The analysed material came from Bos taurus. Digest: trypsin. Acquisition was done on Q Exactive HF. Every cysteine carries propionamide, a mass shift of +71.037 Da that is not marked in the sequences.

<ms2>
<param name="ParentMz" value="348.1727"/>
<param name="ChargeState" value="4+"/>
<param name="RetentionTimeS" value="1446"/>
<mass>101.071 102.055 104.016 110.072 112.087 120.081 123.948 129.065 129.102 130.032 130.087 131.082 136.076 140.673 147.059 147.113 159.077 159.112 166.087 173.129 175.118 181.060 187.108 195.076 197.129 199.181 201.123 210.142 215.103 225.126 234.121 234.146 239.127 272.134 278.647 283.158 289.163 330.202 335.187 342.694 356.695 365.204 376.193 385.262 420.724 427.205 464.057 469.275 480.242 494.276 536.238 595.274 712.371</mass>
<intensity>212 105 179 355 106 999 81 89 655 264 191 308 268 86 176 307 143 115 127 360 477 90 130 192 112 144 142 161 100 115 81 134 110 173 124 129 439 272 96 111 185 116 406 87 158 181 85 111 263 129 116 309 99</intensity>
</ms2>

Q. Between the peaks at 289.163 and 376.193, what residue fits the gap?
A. A difference of 87.030 is observed; it matches serine (S), residue mass 87.032.

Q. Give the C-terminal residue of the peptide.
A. Arginine, R.

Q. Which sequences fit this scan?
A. KDLHAFQCSNR, probability 99%

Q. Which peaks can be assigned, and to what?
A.
- immonium Q, 101.071
- immonium H, 110.072
- immonium R-17, 112.087
- immonium F, 120.081
- y(1), 175.118
- b(4)-17^2, 239.127
- y(2)-17, 272.134
- b(5)^2, 283.158
- y(2), 289.163
- b(6)^2, 356.695
- y(3), 376.193
- b(7)^2, 420.724
- b(4), 494.276
- b(6), 712.371

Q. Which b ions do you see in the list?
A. b4, b5, b6 and b7.